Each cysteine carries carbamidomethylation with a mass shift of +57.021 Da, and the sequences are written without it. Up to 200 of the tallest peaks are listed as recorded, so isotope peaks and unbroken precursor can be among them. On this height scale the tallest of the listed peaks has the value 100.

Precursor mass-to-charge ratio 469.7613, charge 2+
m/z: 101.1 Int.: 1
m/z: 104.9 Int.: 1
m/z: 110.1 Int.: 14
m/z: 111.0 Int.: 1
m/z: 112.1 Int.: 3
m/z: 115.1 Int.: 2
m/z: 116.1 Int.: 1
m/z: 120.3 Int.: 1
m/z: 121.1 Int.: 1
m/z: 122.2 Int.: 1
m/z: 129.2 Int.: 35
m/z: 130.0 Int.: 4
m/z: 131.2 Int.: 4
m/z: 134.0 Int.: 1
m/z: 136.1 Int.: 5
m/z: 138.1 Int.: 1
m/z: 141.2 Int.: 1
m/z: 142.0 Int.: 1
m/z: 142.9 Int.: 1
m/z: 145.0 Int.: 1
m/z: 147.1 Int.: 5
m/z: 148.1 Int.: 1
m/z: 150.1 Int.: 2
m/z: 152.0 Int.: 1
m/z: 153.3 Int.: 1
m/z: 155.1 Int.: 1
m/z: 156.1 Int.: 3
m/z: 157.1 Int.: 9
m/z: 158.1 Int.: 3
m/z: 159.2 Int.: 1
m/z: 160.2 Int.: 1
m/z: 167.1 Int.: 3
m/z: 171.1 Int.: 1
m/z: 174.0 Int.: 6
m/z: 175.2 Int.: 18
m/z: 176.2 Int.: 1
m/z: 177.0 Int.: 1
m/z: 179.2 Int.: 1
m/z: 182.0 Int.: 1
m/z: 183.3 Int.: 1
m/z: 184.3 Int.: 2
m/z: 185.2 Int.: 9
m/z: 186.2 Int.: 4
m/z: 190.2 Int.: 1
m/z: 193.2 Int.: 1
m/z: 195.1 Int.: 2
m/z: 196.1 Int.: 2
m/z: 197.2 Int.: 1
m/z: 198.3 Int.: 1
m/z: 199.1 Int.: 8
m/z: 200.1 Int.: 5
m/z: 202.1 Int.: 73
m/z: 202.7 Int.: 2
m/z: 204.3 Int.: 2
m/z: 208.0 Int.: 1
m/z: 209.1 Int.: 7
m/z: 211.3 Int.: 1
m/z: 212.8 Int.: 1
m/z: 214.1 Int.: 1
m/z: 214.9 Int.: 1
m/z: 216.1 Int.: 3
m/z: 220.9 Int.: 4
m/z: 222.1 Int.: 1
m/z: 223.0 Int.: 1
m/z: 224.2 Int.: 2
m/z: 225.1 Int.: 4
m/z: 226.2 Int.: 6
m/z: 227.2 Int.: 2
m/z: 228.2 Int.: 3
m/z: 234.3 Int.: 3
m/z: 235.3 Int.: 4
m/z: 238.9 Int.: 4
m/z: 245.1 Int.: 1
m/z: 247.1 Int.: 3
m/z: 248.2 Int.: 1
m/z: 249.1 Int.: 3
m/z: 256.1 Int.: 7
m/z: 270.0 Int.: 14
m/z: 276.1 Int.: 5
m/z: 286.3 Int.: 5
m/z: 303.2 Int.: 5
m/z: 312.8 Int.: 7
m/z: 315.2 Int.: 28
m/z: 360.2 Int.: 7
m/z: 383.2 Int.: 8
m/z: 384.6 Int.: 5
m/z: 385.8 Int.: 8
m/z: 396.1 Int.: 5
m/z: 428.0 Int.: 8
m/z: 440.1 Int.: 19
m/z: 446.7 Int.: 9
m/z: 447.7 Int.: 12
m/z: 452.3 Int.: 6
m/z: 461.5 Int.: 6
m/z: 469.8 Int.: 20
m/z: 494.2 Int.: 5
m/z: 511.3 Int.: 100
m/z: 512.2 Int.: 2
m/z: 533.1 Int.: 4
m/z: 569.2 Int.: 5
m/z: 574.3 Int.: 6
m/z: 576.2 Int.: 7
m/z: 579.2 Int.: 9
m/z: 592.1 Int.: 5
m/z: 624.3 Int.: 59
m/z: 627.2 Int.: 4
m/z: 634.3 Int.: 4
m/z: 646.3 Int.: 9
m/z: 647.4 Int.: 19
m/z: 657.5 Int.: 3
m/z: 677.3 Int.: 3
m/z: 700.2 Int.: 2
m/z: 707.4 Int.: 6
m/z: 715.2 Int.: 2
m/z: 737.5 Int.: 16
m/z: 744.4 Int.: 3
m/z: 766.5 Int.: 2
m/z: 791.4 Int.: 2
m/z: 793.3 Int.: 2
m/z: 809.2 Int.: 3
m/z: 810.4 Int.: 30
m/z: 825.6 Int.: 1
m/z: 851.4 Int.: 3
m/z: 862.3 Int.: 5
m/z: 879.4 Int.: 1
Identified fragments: 110.1 [imm H] | 157.1 [y1-H2O] | 174.0 [a2] | 175.2 [y1] | 185.2 [b2-NH3] | 202.1 [b2] | 303.2 [y2] | 315.2 [b3] | 440.1 [y3] | 494.2 [y4-NH3] | 511.3 [y4] | 512.2 [y4 M+1] | 624.3 [y5] | 737.5 [y6] | 851.4 [y7]
Peptide matches:
1) SNLIAHQR 50%
2) SNLLAHQR 50%
The sequence fits with Ile and with Leu.
Observed mass: 937.508 Da

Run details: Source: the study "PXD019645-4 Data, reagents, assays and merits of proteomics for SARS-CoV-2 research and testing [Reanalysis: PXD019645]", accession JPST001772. Protein digestion was performed with trypsin. Source instrument: Orbitrap Fusion Lumos. MS2 resolution: low (0.5 m/z tolerance).